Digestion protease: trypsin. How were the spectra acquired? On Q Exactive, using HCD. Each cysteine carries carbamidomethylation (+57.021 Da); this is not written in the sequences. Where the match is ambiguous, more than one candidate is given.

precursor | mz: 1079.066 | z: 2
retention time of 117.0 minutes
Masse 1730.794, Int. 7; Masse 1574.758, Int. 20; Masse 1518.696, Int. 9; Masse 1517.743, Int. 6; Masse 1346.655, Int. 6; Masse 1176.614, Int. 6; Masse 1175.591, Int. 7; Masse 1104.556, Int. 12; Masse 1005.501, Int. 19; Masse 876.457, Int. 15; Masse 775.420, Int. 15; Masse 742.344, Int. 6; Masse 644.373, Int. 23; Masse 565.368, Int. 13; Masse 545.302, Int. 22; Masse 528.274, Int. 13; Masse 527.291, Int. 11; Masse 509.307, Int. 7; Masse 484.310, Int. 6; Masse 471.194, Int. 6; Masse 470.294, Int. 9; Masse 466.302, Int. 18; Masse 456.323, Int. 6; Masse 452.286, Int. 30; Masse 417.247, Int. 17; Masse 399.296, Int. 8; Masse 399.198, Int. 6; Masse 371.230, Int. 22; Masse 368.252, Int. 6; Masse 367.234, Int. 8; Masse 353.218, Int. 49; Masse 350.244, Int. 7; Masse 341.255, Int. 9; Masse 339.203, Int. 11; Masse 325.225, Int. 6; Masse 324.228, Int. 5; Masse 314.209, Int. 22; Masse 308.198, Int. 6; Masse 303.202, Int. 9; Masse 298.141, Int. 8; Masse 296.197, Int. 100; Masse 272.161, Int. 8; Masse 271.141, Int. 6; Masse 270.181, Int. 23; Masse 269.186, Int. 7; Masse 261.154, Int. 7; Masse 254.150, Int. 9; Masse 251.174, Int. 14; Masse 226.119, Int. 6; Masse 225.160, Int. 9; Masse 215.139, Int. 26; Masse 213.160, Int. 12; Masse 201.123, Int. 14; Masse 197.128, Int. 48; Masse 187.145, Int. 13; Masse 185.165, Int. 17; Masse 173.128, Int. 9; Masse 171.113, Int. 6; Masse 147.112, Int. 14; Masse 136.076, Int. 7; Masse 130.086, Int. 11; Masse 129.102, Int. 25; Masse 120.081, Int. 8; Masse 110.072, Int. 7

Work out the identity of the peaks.
129.102 → y1-H2O
130.086 → y1-NH3
147.112 → y1
171.113 → int. IG
173.128 → int. TV-CO
185.165 → int. VI-CO
187.145 → a2
197.128 → b2-H2O
201.123 → int. TV
213.160 → int. VI
215.139 → b2
270.181 → int. VIG
271.141 → int. NGV
296.197 → b3-H2O
303.202 → y3
314.209 → b3
371.230 → int. TVIG
399.198 → int. VQNG
417.247 → y4
466.302 → b5-H2O
484.310 → b5
528.274 → y5-NH3
545.302 → y5
565.368 → b6-H2O
644.373 → y6
775.420 → y7
876.457 → y8
1005.501 → y9
1104.556 → y10
1175.591 → y11
1346.655 → y13
1517.743 → y16
1574.758 → y17

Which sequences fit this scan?
LTVIGVGGGGGNAVETMVQNGVK 99%